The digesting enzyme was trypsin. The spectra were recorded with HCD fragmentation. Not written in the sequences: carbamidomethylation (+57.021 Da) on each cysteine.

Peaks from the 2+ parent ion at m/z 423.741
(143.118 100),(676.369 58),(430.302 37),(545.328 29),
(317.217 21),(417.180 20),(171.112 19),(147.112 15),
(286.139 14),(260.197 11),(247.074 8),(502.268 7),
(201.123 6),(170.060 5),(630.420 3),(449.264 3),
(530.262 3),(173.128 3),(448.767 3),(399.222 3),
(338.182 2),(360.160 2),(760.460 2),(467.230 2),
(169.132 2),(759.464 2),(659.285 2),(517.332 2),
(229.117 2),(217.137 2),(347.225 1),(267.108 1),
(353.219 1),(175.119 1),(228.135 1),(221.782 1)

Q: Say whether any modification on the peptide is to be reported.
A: Negative.

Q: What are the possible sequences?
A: GLMDIGIK
Probability correct: 99%

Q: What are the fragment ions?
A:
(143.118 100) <a2>,(676.369 58) <y6>,(430.302 37) <y4>,(545.328 29) <y5>,
(317.217 21) <y3>,(417.180 20) <b4>,(171.112 19) <b2>,(147.112 15) <y1>,
(286.139 14) <int DIG>,(260.197 11) <y2>,(247.074 8) <int MD>,(502.268 7) <a5>,
(201.123 6) <int DI-CO>,(170.060 5) <?>,(630.420 3) <?>,(449.264 3) <?>,
(530.262 3) <b5>,(173.128 3) <?>,(448.767 3) <?>,(399.222 3) <int DIGI>,
(338.182 2) <?>,(360.160 2) <int LMD>,(760.460 2) <?>,(467.230 2) <?>,
(169.132 2) <?>,(759.464 2) <?>,(659.285 2) <?>,(517.332 2) <?>,
(229.117 2) <int DI>,(217.137 2) <?>,(347.225 1) <?>,(267.108 1) <?>,
(353.219 1) <?>,(175.119 1) <?>,(228.135 1) <?>,(221.782 1) <?>

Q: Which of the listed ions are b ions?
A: b2, b4 and b5.

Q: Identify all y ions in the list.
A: y1, y2, y3, y4, y5 and y6.

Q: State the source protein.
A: AMP-ligase (Bd3151, Q6MIK4, Bdellovibrio bacteriovorus), residues 307 to 314.